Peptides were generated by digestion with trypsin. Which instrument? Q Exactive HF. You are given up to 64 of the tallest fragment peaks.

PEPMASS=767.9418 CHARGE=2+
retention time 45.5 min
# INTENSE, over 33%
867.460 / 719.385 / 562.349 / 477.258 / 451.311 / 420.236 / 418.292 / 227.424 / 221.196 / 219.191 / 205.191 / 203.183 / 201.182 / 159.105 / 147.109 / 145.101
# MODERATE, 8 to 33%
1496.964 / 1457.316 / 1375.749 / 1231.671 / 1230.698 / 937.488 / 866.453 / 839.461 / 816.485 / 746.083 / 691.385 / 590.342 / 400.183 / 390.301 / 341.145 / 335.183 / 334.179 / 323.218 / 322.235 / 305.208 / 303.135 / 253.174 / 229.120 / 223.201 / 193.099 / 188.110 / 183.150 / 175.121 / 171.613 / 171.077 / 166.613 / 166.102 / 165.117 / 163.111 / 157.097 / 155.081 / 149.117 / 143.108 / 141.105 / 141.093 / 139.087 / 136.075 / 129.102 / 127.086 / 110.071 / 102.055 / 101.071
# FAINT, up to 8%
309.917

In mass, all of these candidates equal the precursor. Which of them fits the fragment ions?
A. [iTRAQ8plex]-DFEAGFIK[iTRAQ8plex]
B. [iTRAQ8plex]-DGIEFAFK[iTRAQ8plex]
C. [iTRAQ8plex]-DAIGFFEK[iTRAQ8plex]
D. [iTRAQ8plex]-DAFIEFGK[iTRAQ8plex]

The answer is B, [iTRAQ8plex]-DGIEFAFK[iTRAQ8plex].

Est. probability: 0.99
Peaks accounted for: 451.311 (y1+); 816.485 (y4+); 420.236 (b1+); 477.258 (b2+); 590.342 (b3+); 719.385 (b4+); 866.453 (b5+); 937.488 (b6+); 562.349 (a3+); 691.385 (a4+); 102.055 (imm(E)); 305.208 (cleaved tag)